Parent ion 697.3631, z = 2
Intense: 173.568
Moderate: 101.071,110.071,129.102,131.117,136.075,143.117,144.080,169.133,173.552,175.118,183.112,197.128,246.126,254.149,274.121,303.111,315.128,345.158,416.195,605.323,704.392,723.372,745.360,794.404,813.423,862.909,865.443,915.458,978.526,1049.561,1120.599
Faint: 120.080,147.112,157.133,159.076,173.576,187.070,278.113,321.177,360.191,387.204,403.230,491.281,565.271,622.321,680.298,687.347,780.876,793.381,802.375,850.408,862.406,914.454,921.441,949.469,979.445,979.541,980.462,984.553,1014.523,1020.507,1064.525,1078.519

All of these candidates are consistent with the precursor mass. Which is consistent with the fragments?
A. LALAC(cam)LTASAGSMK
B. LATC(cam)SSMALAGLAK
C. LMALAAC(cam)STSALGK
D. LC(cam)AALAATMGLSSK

Best fit: D
b and y ions matched to peaks: 3 for A, 2 for B, 2 for C and 13 for D.

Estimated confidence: secure, 99%
Fragment matches:
y1: 147.112
y3: 321.177
y5: 491.281
y6: 622.321
y7: 723.372
y8: 794.404
y9: 865.443
y10: 978.526
y11: 1049.561
y12: 1120.599
b2: 274.121
b3: 345.158
b4: 416.195
y1-H2O: 129.102
a2: 246.126
int(C(cam)AA): 303.111
y10 isotope: 979.541